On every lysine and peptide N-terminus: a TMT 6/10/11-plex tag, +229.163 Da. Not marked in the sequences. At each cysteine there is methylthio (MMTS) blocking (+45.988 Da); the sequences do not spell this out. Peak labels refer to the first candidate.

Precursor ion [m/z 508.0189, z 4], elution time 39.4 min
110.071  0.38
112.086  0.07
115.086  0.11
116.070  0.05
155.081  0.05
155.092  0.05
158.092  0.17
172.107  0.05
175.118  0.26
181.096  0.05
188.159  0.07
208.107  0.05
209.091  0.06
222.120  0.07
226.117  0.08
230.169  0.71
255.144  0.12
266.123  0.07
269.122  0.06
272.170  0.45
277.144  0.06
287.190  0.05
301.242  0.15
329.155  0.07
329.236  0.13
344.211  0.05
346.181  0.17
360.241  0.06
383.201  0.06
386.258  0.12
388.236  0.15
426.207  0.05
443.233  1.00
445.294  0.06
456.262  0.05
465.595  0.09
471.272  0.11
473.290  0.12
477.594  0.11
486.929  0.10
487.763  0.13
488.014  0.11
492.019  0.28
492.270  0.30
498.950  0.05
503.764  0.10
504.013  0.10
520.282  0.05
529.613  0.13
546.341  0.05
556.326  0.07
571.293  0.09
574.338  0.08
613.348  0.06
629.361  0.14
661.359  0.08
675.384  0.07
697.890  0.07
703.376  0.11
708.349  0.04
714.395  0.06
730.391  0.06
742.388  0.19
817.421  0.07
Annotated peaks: 175.118 (y1 +R), 346.181 (y4 +GGG), 443.233 (y5 +P), 222.120 (y5²⁺), 571.293 (y6 +Q), 708.349 (y7 +H), 329.236 (b1 +V), 386.258 (b2 +G), 473.290 (b3 +S), 574.338 (b4 +T), 703.376 (b5 +E), 817.421 (b6 +N), 661.359 (b8²⁺ +M(+15.99)K), 486.929 (b9³⁺ +H), 529.613 (b10³⁺ +Q), 158.092 (y1-NH3), 329.155 (y4-NH3), 426.207 (y5-NH3), 556.326 (b4-H2O), 301.242 (a1), 445.294 (a3), 546.341 (a4), 675.384 (a5), 492.019 (precursor-CH4SO⁴⁺), 503.764 (precursor-NH3⁴⁺), 155.081 (int. PG), 226.117 (int. QP), 266.123 (int. HQ), 269.122 (int. PGGG), 110.071 (immonium H), 112.086 (immonium R-NH3), 230.169 (intact tag), 492.270 (precursor-CH4SO⁴⁺ isotope), 504.013 (precursor-NH3⁴⁺ isotope)
Rank 1: VGSTENM(+15.99)KHQPGGGR
Reliability: near certain
Alternative assignments: none
Modified residues: oxidation on M7
Chemical formula: C78[13C]8H143N25[15N]2O27S
Theoretical neutral mass: 2028.0577 Da
Error: -5.5 ppm
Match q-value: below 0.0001
Neutral mass: 2028.046 Da

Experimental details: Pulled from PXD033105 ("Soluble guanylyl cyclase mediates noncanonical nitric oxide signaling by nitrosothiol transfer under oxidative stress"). Species in the dataset: Mus musculus and Rattus norvegicus. Proteolytic enzyme: trypsin. Analysis was carried out on Q Exactive HF.